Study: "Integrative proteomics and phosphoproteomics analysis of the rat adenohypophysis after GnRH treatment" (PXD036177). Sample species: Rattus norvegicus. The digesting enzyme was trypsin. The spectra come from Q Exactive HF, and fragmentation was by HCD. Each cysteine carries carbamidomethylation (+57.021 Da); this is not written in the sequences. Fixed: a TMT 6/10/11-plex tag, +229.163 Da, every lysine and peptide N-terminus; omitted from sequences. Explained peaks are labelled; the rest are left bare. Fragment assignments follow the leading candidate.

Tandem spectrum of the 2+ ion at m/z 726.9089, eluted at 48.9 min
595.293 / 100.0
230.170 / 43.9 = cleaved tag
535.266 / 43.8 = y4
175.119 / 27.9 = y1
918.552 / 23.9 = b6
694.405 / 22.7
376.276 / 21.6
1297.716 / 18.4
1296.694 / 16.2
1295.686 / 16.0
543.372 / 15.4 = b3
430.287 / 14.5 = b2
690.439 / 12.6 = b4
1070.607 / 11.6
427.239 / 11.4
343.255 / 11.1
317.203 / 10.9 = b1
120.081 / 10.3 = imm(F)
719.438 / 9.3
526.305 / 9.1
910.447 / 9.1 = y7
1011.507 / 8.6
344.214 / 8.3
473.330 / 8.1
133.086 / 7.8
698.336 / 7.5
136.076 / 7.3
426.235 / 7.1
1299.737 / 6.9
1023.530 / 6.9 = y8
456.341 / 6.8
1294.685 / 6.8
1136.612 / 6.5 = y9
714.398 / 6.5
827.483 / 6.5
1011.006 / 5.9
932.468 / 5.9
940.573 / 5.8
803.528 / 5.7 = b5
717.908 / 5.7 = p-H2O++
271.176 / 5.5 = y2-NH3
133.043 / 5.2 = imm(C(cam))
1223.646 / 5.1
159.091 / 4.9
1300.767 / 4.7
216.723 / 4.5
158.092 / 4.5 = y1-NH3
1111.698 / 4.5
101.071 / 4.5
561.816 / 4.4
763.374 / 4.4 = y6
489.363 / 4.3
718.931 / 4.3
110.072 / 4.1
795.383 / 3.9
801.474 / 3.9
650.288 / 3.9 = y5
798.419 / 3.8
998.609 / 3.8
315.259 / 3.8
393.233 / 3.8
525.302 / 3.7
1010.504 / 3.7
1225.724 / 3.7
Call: SLLFLDSCLR - almost certain, 99%
Modified residues: only the fixed ones
Theoretical neutral mass: 1451.8009 Da
Precursor mass error: +1.6 ppm
Cleavages seen: 7 of 9
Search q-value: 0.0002
Precursor neutral mass: 1451.803 Da
Order not fixed by the main ion series: S7-L9